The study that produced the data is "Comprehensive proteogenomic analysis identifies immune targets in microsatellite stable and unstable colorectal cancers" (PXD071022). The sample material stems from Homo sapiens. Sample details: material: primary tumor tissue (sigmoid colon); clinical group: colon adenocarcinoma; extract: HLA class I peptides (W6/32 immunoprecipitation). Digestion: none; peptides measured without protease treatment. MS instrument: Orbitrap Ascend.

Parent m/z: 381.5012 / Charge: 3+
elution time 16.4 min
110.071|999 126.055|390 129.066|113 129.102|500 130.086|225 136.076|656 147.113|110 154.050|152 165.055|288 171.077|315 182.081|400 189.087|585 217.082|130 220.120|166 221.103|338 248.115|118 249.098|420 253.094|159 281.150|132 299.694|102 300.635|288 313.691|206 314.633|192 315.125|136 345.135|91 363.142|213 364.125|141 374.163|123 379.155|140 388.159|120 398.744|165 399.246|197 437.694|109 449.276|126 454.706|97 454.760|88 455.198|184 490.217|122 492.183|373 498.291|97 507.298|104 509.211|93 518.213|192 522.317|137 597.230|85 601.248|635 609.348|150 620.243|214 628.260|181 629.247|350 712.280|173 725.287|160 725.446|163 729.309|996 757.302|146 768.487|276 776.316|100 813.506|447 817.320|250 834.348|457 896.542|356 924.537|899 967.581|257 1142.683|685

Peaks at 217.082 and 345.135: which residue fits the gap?
The observed gap, 128.053, agrees with the residue mass of glutamine (Q), 128.059.

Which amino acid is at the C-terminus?
Y (tyrosine).

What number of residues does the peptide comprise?
A total of 9 residues.

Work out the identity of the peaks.
ion	m/z
y1	182.081
y2	281.150
b2	217.082
b3	345.135
b5	597.230
b6	725.287
b6^2	363.142
y7-H2O^2	454.706
y7-NH3^2	455.198
a2	189.087
int QHDQ	509.211
int HDQH	518.213
immonium H	110.071
immonium Y	136.076

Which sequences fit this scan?
SEQHDQHVY
P(correct): 0.99